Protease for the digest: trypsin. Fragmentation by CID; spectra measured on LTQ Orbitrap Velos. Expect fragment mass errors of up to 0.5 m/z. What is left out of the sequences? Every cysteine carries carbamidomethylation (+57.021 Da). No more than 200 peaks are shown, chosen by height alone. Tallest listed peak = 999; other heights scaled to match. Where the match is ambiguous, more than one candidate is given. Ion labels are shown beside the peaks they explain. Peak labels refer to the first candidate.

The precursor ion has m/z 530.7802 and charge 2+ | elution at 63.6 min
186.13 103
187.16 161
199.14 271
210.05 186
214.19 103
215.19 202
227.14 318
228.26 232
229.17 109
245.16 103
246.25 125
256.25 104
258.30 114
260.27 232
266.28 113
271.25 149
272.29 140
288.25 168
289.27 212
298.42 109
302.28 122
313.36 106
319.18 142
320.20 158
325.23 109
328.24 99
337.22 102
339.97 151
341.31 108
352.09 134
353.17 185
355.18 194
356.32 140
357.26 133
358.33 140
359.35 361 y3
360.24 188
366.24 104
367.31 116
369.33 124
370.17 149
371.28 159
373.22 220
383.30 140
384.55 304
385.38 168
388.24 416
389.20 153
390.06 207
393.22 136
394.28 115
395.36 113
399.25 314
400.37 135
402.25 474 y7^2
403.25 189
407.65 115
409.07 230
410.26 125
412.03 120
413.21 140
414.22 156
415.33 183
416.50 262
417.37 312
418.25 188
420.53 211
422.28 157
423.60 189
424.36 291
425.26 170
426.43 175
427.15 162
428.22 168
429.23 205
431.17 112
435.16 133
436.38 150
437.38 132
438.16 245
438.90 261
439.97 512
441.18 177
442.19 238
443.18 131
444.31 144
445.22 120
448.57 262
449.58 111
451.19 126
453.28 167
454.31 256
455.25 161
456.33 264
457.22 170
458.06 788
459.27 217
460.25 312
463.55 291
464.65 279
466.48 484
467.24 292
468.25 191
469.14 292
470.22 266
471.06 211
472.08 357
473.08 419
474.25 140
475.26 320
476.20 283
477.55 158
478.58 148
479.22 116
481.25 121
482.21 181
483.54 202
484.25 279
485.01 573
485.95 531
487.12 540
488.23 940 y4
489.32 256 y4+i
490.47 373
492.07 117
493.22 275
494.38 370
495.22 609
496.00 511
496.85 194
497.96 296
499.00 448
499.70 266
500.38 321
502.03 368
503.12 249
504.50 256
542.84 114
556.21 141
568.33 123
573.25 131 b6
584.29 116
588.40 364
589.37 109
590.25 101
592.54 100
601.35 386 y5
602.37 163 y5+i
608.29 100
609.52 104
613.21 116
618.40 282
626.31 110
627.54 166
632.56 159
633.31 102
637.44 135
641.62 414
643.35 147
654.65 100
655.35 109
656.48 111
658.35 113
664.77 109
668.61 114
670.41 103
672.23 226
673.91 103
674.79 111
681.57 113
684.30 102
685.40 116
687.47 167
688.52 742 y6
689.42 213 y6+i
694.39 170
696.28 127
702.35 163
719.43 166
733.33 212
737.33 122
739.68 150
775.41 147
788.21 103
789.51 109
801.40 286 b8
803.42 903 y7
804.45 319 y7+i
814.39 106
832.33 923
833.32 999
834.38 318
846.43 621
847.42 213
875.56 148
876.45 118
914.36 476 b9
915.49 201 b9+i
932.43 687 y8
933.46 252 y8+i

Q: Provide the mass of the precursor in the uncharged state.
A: The m/z less the proton mass (1.00728), all multiplied by 2, is 1059.546 Da.

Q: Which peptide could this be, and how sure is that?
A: GAEDSLEVLK (very high, 99%)